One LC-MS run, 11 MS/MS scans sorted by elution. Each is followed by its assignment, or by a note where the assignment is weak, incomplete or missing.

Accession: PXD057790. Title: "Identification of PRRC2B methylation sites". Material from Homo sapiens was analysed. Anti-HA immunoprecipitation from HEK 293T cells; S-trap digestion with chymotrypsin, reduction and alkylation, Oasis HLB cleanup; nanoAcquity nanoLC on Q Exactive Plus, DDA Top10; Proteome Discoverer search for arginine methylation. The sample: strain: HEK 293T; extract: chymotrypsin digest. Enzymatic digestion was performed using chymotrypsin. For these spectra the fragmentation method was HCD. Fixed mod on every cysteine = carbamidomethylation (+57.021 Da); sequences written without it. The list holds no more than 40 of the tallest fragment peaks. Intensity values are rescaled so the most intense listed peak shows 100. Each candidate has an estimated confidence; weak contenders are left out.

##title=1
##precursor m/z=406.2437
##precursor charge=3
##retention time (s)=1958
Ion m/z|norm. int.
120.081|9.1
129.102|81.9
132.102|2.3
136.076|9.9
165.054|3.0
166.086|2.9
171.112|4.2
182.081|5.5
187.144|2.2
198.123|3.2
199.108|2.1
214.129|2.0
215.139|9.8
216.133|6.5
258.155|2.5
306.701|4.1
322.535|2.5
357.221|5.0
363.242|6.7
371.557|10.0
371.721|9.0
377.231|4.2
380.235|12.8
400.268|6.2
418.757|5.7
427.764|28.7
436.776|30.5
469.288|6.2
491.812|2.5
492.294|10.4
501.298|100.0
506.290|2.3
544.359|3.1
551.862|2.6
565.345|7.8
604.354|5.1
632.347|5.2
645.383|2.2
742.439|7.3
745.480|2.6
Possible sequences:
1. SKELPARIRF (confidence 0.99)
From protein: Eukaryotic translation initiation factor 4 gamma 2 (EIF4G2, P78344)
Order not shown by the fragments: P5-R9
Matched peaks: {"Imm-F": 120.081, "y1": 166.086, "b2-H2O": 198.123, "b2-NH3": 199.108, "b2": 216.133, "y6-NH3²⁺": 371.721, "y9³⁺": 377.231, "y6²⁺": 380.235, "y7²⁺": 436.776, "y8-H2O²⁺": 492.294, "y8²⁺": 501.298, "y9²⁺": 565.345, "y5-NH3": 645.383, "y6-NH3": 742.439}

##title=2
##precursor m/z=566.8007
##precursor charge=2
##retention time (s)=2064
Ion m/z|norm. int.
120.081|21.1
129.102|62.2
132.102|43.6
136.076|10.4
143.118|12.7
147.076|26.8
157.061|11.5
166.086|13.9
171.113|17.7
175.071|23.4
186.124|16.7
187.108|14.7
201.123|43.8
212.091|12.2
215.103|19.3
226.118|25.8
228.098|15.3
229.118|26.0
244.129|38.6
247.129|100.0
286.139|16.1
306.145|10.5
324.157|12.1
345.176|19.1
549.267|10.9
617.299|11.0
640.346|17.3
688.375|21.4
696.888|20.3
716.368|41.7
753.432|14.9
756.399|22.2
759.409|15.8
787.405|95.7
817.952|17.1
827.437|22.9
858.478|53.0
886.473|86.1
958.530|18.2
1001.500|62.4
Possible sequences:
1. SSAGSRAVAVDL (confidence 0.99)
From protein: Polyribonucleotide nucleotidyltransferase 1, mitochondrial (PNPT1, Q8TCS8)
Order not shown by the fragments: A3-A7
Matched peaks: {"y1": 132.102, "internal AV-CO": 143.118, "a2": 147.076, "b2-H2O": 157.061, "internal AV": 171.113, "b2": 175.071, "internal VD-CO": 187.108, "internal VD": 215.103, "b3-H2O": 228.098, "y2-H2O": 229.118, "y2": 247.129, "internal AVD": 286.139, "b7": 617.299, "a8": 688.375, "b8": 716.368, "a9": 759.409, "b9": 787.405, "a10": 858.478, "b10": 886.473, "y10": 958.530, "b11": 1001.500}

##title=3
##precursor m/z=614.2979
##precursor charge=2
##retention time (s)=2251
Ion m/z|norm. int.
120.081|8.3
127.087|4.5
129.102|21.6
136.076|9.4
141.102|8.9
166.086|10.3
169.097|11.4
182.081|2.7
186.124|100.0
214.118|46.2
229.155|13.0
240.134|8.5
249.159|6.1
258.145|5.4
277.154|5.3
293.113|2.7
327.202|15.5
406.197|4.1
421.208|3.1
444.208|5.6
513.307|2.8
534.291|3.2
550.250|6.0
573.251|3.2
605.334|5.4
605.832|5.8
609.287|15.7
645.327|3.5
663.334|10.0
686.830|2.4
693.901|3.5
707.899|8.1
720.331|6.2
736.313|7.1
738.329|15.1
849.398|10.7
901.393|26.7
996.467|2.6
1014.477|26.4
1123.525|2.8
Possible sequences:
1. NVLYEKEGEF (confidence 0.98)
From protein: Proliferation-associated protein 2G4 (PA2G4, Q9UQ80)
Order not shown by the fragments: N1-V2, K6-E9
Matched peaks: {"Imm-F": 120.081, "Imm-Y": 136.076, "y1": 166.086, "a2": 186.124, "b2": 214.118, "internal EK-H2O": 240.134, "internal LY-CO": 249.159, "internal EK": 258.145, "internal LY": 277.154, "internal YE": 293.113, "b3": 327.202, "internal LYE": 406.197, "internal YEK": 421.208, "internal EKEG": 444.208, "internal LYEK": 534.291, "internal YEKE": 550.250, "y5": 609.287, "y6": 738.329, "y7": 901.393, "y8-H2O": 996.467, "y8": 1014.477}

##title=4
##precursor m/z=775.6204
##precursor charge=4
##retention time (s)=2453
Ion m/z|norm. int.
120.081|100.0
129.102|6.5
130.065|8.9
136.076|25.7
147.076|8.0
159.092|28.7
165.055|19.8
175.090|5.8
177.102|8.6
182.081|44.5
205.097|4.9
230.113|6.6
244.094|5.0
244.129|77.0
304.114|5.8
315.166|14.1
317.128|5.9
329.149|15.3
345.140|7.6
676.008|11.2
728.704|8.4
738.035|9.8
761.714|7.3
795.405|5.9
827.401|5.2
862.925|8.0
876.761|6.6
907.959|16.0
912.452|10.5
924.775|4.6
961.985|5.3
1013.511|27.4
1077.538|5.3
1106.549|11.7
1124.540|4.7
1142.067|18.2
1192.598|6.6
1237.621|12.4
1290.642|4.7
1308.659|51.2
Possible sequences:
1. AMNIEKKLNQNSRSEAPNWATQDSGFY (confidence 0.90)
From protein: Eukaryotic translation initiation factor 3 subunit E (EIF3E, P60228)
Order not shown by the fragments: A1-N3, I4-A16, P17-N18, Q22-G25
Matched peaks: {"Imm-F": 120.081, "Imm-Y": 136.076, "Imm-W": 159.092, "a2": 175.090, "internal GF-CO": 177.102, "y1": 182.081, "internal GF": 205.097, "internal TQ": 230.113, "internal QD": 244.094, "b3": 317.128, "y2": 329.149, "internal TQD": 345.140, "b18³⁺": 676.008, "b19³⁺": 738.035, "b20³⁺": 761.714, "b21³⁺": 795.405, "b16²⁺": 907.959, "b18²⁺": 1013.511, "b19²⁺": 1106.549, "b20²⁺": 1142.067, "b21²⁺": 1192.598}

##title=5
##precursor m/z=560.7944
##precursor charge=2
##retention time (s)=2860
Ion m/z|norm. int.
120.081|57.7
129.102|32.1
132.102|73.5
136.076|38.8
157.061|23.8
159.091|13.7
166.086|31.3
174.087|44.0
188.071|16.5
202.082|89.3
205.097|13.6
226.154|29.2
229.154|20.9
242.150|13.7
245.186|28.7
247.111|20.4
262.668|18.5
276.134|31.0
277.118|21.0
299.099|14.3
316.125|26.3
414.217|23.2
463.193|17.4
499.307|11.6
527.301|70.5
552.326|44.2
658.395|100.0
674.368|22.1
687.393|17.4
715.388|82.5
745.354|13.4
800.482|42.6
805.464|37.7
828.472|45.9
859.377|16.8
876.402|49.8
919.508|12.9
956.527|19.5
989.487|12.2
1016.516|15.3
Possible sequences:
1. NSNFPKGMLL (confidence 0.98)
From protein: Eukaryotic translation initiation factor 4 gamma 2 (EIF4G2, P78344)
Order not shown by the fragments: N1-S2, P5-M8
Matched peaks: {"Imm-F": 120.081, "y1": 132.102, "a2": 174.087, "b2": 202.082, "internal PK": 226.154, "y2": 245.186, "b3-NH3": 299.099, "b3": 316.125, "internal PKGM": 414.217, "b4": 463.193, "internal PKGML": 527.301, "y6": 658.395, "y7": 805.464, "b8-NH3": 859.377, "b8": 876.402, "y8": 919.508, "b9": 989.487}

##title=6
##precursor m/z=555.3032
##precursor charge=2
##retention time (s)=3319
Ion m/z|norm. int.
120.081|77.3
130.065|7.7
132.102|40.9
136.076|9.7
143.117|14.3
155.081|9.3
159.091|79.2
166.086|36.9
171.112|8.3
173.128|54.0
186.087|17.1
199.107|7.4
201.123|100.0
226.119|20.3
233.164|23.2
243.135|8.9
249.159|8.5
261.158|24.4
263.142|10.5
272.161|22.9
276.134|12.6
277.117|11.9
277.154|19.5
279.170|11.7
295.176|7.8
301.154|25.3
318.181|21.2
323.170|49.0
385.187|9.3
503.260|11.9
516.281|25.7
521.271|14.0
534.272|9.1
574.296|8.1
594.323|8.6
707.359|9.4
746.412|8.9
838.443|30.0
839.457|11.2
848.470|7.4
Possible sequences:
1. SLAPGPAPTWL (confidence 0.90)
From protein: Exosome complex component MTR3 (EXOSC6, Q5RKV6)
Order not shown by the fragments: S1-L2, P4-A7, P8-T9
Matched peaks: {"y1": 132.102, "internal PG": 155.081, "Imm-W": 159.091, "internal PT-CO": 171.112, "a2": 173.128, "internal PT": 199.107, "b2": 201.123, "internal APG": 226.119, "b3": 272.161, "y2": 318.181, "internal APGP": 323.170, "internal PTW": 385.187, "y4": 516.281, "internal PGPAPT": 521.271, "b7": 594.323, "y8": 838.443}

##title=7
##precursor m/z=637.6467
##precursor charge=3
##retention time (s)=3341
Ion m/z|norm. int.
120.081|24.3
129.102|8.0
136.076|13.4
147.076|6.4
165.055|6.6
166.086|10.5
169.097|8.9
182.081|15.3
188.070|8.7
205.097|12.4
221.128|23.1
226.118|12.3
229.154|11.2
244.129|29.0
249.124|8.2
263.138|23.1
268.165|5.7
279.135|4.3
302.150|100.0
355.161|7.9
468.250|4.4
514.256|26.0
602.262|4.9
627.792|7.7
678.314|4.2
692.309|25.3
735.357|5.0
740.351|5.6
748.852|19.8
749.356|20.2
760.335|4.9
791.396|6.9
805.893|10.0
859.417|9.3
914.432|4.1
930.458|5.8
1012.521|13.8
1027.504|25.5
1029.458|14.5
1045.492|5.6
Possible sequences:
1. DKDNDGRLDPQELLPW (confidence 0.99)
From protein: Reticulocalbin-2 (RCN2, Q14257)
Order not shown by the fragments: D1-K2, D3-L8, P10-Q11
Matched peaks: {"y1": 205.097, "b2-H2O": 226.118, "b2": 244.129, "y2": 302.150, "internal PQE": 355.161, "b11²⁺": 627.792, "b12²⁺": 692.309, "b13²⁺": 748.852, "b13²⁺ iso1": 749.356, "b8": 914.432, "b9": 1029.458}

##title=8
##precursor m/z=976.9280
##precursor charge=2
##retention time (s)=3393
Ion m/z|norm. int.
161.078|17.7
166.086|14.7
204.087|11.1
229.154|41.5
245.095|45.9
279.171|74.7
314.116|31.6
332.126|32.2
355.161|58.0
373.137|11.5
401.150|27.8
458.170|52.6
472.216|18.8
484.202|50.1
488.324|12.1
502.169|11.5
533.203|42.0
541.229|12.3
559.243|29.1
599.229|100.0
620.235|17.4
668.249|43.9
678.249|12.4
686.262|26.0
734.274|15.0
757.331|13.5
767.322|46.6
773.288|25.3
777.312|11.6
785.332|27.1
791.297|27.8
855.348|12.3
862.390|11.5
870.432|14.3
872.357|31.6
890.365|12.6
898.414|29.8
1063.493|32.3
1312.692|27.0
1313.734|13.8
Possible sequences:
1. (ac)-AMSSGGSGGGVPEQEDSVLF (confidence 0.90)
From protein: Survival motor neuron protein (SMN1, Q16637)
Order not shown by the fragments: A1-M2, S4-G6, P12-V18
Matched peaks: {"y1": 166.086, "b2": 245.095, "y2": 279.171, "b3-H2O": 314.116, "b3": 332.126, "internal PEQ": 355.161, "internal QED": 373.137, "b4-H2O": 401.150, "b5-H2O": 458.170, "internal PEQE": 484.202, "b6": 533.203, "internal PEQED": 599.229, "b7": 620.235, "internal PEQEDS": 686.262, "b9": 734.274, "b10-H2O": 773.288, "b10": 791.297, "b11-H2O": 872.357, "b11": 890.365, "y9": 1063.493}

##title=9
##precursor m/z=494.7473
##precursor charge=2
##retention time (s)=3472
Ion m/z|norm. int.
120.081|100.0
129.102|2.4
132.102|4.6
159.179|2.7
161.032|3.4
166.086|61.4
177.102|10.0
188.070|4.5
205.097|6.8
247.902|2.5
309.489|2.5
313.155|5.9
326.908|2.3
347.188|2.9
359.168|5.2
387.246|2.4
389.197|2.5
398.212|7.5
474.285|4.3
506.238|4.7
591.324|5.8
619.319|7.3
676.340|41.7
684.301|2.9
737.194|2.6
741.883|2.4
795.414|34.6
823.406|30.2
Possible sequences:
1. SDRFLGFF (confidence 0.90)
From protein: Pre-mRNA-processing-splicing factor 8 (PRPF8, Q6P2Q9)
Order not shown by the fragments: S1-R3
Matched peaks: {"Imm-F": 120.081, "y1": 166.086, "internal GF-CO": 177.102, "internal GF": 205.097, "y2": 313.155, "b3": 359.168, "internal RFLG": 474.285, "b4": 506.238, "a5": 591.324, "b5": 619.319, "b6": 676.340, "a7": 795.414, "b7": 823.406}

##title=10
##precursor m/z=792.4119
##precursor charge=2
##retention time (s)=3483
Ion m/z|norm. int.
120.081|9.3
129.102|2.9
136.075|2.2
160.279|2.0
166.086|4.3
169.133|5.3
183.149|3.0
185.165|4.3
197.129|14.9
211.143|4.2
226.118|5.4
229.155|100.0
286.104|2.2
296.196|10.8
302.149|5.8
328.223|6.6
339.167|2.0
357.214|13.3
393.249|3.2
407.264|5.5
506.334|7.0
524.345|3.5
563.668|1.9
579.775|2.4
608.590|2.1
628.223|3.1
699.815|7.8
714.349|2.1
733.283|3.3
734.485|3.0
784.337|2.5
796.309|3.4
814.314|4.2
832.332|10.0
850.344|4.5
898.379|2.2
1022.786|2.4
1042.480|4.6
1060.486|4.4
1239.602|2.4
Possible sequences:
1. SSEGSDTSVPIPVVPL (confidence 0.90)
From protein: Chondroitin sulfate synthase 1 (CHSY1, Q86X52)
Order not shown by the fragments: S1-V9, P10-I11, P12-V13, P15-L16
Matched peaks: {"internal VP-CO": 169.133, "internal VP": 197.129, "y2-H2O": 211.143, "y2": 229.155, "b3-H2O": 286.104, "internal PVV": 296.196, "y3": 328.223, "internal PVVP": 393.249, "internal VPIP": 407.264, "internal PIPVV": 506.334, "y5": 524.345, "y7": 734.485, "b9-H2O": 832.332, "b9": 850.344, "b11-H2O": 1042.480, "b11": 1060.486}

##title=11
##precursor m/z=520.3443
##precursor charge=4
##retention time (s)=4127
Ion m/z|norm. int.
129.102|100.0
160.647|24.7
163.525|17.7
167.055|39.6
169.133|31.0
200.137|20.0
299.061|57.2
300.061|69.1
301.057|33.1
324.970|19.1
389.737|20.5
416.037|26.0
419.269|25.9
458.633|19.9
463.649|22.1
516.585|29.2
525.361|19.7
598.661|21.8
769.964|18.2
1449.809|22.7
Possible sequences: no confident match